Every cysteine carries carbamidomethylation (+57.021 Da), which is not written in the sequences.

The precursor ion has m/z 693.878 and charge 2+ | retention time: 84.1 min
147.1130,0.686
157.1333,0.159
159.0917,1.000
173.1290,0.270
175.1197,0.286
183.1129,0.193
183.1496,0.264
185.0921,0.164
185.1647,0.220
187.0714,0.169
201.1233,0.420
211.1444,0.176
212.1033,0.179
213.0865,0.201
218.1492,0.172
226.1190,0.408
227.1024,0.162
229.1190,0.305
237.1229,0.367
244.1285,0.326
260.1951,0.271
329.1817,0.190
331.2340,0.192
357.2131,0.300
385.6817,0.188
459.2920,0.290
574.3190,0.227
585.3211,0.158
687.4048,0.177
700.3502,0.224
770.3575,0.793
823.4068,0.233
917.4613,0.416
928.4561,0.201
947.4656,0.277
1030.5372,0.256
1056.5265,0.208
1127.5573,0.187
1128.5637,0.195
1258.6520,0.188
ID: KDLLDDLDQALK (confidence 0.99)
Chemical formula: C60H103N15O22
Matched intensity: 51%
Cleavages seen: 11 of 11
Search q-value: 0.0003
Residues the ladder does not order: none
Annotation:
* 147.1130 = y1
* 201.1233 = DL-CO internal
* 917.4613 = y8
* 226.1190 = b2-H2O
* 244.1285 = b2
* 229.1190 = DL internal
* 357.2131 = b3
* 459.2920 = y4
* 260.1951 = y2
* 1030.5372 = y9
* 574.3190 = y5
* 700.3502 = b6
* 1056.5265 = b9
* 928.4561 = b8
* 1128.5637 = b10 iso1
* 331.2340 = y3
* 1258.6520 = y11
* 1127.5573 = b10
* 687.4048 = y6
* 227.1024 = b2-NH3
* 585.3211 = b5

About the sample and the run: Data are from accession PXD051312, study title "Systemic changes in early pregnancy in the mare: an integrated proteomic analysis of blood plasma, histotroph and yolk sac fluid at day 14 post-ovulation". The sample comes from Equus caballus. The peptides result from digestion with trypsin. Method used for fragmentation: HCD.